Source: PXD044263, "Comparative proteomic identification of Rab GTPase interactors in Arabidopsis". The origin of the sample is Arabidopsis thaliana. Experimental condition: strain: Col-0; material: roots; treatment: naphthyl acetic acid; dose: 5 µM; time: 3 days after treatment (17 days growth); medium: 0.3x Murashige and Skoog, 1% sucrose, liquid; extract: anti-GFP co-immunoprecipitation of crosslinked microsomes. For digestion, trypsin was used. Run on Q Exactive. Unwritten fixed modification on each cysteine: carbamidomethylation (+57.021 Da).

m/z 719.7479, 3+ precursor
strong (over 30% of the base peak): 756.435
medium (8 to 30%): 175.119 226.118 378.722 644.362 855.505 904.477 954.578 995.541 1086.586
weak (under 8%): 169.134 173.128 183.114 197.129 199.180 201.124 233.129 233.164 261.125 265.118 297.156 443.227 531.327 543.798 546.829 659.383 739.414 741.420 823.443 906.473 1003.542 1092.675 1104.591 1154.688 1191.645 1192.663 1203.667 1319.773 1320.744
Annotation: {"y7": 756.435, "y9": 954.578, "b8": 904.477, "y8": 855.505, "b10-H2O": 1086.586, "b6": 644.362, "y1": 175.119, "y7²⁺": 378.722, "internal-PQ": 226.118, "y5": 531.327, "b10-H2O²⁺": 543.798, "b10": 1104.591, "b9": 1003.542, "internal-VT": 201.124, "b7": 741.420, "y11": 1154.688, "internal-VP-CO": 169.134, "y6": 659.383, "internal-VP": 197.129, "b11": 1203.667, "internal-VT-CO": 173.128, "internal-PQA": 297.156, "y7-NH3": 739.414, "internal-VT-H2O": 183.114, "internal-PY": 261.125, "internal-PY-CO": 233.129}
Interpretation: KVITSDPYVTVVVPQATLAR
Match probability: 0.99
Mods: none
Molecular formula: C98H165N25O29
Calculated mass: 2156.2205 Da
Error: +0.6 ppm
Intensity explained: 87%
Measured neutral mass: 2156.222 Da